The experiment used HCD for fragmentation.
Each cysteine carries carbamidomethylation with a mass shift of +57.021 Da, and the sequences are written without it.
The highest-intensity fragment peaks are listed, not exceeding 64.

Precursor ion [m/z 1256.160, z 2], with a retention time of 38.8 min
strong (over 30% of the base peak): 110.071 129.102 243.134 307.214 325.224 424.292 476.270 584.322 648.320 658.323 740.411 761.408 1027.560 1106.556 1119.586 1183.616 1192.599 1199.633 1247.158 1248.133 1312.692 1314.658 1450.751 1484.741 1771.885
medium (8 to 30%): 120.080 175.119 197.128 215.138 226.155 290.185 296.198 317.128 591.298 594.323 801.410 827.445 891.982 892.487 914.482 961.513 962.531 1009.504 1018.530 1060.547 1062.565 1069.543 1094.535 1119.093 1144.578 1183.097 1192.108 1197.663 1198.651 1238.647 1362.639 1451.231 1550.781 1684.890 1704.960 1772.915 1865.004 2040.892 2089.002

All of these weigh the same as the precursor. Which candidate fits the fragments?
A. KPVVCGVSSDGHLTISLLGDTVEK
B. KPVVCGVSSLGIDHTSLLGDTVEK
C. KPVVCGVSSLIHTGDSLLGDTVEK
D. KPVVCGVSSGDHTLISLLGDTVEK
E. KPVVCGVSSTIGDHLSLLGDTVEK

The answer is B. In terms of matched b and y ions, the counts are 18 for A, 25 for B, 20 for C, 18 for D and 18 for E.

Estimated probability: 99%
Fragment annotation:
parent-H2O^2	1247.158
y6	648.320
y4	476.270
b4	424.292
b7	740.411
y7	761.408
y1-H2O	129.102
y11	1199.633
b3-H2O	307.214
b3	325.224
b13	1312.692
y14	1484.741
H immonium	110.071
b5	584.322
y12	1314.658
b10	1027.560
y17	1771.885
b12	1197.663
b20^2	1018.530
y9	961.513
b2	226.155
y23^2	1192.108
internal-VCG	317.128
internal-PV	197.128
b8	827.445
y10	1062.565
y16	1684.890
b23^2	1183.097
b15	1550.781
internal-PVV	296.198
b21-NH3^2	1060.547
b9	914.482
y5	591.298